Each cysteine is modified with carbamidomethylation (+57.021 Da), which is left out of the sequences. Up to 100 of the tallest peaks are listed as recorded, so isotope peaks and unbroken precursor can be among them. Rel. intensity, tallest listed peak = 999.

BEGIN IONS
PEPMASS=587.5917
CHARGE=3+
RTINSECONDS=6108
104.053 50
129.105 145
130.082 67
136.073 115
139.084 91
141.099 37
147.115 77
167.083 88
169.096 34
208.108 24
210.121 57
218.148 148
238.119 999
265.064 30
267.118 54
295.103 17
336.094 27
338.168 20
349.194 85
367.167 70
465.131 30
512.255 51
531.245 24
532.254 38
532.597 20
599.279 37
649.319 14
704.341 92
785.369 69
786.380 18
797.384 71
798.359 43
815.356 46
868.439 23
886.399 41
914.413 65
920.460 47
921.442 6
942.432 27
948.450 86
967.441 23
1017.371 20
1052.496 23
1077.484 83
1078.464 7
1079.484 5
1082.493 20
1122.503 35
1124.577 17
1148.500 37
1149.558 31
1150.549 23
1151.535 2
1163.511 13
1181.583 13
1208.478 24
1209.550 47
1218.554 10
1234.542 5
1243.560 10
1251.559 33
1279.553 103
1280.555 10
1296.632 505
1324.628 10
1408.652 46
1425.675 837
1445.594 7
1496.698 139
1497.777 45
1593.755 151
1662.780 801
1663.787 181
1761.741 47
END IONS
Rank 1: S[+79.9663]PAEPTRDESVYMAK
P(correct): 0.99
Modified residues: phosphorylation on S1 | Monoisotopic mass: 1759.7488 Da | Precursor mass error: +2.5 ppm | Matched intensity: 58% | Backbone bonds with an ion: 9 of 14 | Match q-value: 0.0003 | Precursor neutral mass: 1759.753 Da | Residues the ladder does not order: P5-R7, D8-V11
Ions assigned: [(147.115, "y1 +K"), (218.148, "y2 +A"), (349.194, "y3 +M"), (512.255, "y4 +Y"), (942.432, "y8"), (1296.632, "y11 +PTR"), (1425.675, "y12 +E"), (1496.698, "y13 +A"), (1593.755, "y14 +P"), (797.384, "y14(2+)"), (265.064, "b2 +S[+79.9663]P"), (336.094, "b3 +A"), (465.131, "b4 +E"), (1181.583, "y10-H2O"), (1408.652, "y12-NH3"), (704.341, "y12-H2O(2+)"), (167.083, "b2-H3PO4"), (238.119, "b3-H3PO4"), (367.167, "b4-H3PO4"), (1151.535, "b11-H3PO4"), (169.096, "int(PA)"), (599.279, "int(PTRDE)"), (104.053, "imm M"), (136.073, "imm Y")]

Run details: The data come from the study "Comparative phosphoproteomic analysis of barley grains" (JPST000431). Digestion: trypsin. Mass spectrometer used: TripleTOF 5600.